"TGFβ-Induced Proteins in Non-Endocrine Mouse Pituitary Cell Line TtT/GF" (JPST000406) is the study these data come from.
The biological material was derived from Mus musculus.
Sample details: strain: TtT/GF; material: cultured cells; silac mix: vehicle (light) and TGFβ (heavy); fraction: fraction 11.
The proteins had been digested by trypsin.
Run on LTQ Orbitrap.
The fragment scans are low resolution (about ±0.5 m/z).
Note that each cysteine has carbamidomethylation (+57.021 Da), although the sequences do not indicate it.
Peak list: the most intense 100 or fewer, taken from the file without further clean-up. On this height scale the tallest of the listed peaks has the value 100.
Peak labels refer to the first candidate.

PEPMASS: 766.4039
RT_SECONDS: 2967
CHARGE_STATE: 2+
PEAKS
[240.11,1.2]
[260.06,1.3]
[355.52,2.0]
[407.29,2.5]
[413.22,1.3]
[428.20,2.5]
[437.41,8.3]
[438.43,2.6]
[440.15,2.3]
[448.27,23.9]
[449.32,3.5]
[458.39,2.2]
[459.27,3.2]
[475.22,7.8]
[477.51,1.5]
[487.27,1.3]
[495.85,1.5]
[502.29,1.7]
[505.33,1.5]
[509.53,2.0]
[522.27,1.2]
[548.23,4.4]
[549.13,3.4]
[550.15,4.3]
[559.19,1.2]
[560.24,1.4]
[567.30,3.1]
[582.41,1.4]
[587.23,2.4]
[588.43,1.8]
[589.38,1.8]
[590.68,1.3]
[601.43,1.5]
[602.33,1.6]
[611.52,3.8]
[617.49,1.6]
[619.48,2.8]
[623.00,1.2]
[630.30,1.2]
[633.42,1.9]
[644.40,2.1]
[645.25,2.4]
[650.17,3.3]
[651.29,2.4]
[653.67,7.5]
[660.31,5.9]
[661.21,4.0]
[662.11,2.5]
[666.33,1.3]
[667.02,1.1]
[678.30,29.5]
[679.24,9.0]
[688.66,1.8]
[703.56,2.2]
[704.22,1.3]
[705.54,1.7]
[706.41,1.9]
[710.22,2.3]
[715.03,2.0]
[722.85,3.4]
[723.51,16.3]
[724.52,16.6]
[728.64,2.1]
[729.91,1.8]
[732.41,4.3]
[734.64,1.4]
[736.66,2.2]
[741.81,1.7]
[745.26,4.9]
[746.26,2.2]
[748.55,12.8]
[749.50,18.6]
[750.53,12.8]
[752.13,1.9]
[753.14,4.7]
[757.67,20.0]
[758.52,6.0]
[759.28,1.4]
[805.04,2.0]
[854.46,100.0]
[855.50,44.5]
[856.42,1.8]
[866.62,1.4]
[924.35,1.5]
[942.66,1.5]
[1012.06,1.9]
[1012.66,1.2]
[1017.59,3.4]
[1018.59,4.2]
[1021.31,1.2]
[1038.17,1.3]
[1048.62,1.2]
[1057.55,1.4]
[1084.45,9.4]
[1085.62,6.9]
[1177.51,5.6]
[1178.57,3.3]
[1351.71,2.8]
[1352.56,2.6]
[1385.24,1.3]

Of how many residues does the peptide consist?
13 amino acid residues.

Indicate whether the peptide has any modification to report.
Yes, it bears a heavy SILAC label on R13.

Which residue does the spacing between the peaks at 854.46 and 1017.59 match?
A residue mass of 163.06, that of tyrosine (Y), matches the observed gap of 163.13.

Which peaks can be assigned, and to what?
y4 = 448.27 | y8 = 854.46 | y9 = 1017.59 | y10 = 1177.51 | b5 = 678.30 | b9 = 1084.45 | b12 = 1351.71 | precursor-H2O++ = 757.67 | y4 isotope = 449.32 | b5 isotope = 679.24 | y8 isotope = 855.50 | b9 isotope = 1085.62 | y10 isotope = 1178.57 | b12 isotope = 1352.56

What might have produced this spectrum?
LLQCYPPPDPAVR(+6.02) (prob. 99%)

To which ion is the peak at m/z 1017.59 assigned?
The ion y9 accounts for m/z 1017.59: the last 9 residues (YPPPDPAVR), charge 1+.